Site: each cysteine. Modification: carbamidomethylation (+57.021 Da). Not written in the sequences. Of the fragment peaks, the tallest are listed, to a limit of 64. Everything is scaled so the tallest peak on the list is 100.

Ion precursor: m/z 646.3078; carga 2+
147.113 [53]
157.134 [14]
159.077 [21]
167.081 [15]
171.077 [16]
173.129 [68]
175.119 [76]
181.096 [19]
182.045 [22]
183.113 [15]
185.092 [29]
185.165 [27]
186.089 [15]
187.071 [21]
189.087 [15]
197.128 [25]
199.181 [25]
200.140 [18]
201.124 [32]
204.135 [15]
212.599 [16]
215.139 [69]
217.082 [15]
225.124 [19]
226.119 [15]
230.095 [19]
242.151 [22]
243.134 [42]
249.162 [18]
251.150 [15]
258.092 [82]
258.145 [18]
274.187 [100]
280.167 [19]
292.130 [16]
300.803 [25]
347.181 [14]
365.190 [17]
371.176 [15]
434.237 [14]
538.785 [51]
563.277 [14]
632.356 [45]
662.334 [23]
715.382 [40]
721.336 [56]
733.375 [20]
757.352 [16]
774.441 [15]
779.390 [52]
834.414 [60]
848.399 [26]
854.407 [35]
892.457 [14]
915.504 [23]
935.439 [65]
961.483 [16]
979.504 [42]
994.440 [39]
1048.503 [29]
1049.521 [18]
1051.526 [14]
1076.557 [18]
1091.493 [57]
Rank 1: SIPCIACTDVR (99%)
Elemental formula: C52H90N16O18S2
Cleavages seen: 6 of 10
Precursor neutral mass: 1290.601 Da
Order not shown by the fragments: S1-I2, A6-D9
Explained peaks:
  173.13 a2
  175.12 y1
  183.11 b2-18
  201.12 b2
  274.19 y2
  280.17 b3-18
  371.18 internal IPC
  721.34 y6
  834.41 y7
  994.44 y8
  1091.49 y9
Probably mixed in: TDPSIM(ox)GGMIVR, charge 2, m/z 646.82; its peaks: b2 217.08, y6 632.36, y7 779.39, y9 979.50, y10 1076.56

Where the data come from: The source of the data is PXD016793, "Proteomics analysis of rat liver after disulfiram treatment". The sample material stems from Rattus norvegicus. Liver homogenized in sodium deoxycholate buffer, reduced/alkylated (TCEP, chloroacetamide), trypsin digested, SDB-RPS StageTip cleanup; nanoLC C18 120 min gradient, Q Exactive HF-X DDA top20 HCD positive mode; MaxQuant LFQ. Proteins were cut into peptides with trypsin. Precursor fragmentation: HCD.